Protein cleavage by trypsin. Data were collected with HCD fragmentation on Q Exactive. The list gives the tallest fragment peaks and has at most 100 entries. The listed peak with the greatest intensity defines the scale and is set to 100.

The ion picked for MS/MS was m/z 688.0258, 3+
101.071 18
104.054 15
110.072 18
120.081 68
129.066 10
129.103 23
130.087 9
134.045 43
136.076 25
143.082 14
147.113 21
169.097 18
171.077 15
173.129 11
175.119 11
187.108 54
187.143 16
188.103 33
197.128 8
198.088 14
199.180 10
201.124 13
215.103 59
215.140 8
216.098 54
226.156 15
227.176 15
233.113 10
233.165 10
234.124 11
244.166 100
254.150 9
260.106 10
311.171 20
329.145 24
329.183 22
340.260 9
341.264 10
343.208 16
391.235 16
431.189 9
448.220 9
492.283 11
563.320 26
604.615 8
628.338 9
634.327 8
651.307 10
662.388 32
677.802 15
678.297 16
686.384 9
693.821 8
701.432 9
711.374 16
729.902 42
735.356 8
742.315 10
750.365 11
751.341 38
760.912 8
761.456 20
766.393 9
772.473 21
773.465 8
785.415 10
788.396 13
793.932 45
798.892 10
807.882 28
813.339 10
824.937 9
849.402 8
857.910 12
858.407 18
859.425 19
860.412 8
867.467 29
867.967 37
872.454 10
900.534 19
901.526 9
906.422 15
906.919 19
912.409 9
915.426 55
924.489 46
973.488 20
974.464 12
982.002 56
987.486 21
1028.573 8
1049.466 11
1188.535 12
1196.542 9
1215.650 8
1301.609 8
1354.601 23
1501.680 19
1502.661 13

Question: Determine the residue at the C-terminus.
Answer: Lysine, K.

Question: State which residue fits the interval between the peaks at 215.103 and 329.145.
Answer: The spacing of 114.042 matches asparagine (N), whose residue mass is 114.043.

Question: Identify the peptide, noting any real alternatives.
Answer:
#1 VDNFQSRPEDIVVATFPK	0.99

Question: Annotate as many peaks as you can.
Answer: 101.071 Q immonium; 120.081 F immonium; 129.103 y1-H2O; 130.087 y1-NH3; 147.113 y1; 187.108 a2; 215.103 b2; 226.156 y2-H2O; 244.166 y2; 329.145 b3; 391.235 y3; 492.283 y4; 563.320 y5; 651.307 b11++; 662.388 y6; 686.384 y12++; 729.902 y13++; 761.456 y7; 785.415 y14-NH3++; 793.932 y14++; 867.467 y15++; 867.967 y15++ 13C; 924.489 y16++; 973.488 y17-NH3++; 982.002 y17++; 1188.535 b10; 1215.650 y11; 1301.609 b11

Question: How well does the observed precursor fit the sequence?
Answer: From the calculated m/z, 688.0250, an error of +1.2 ppm follows.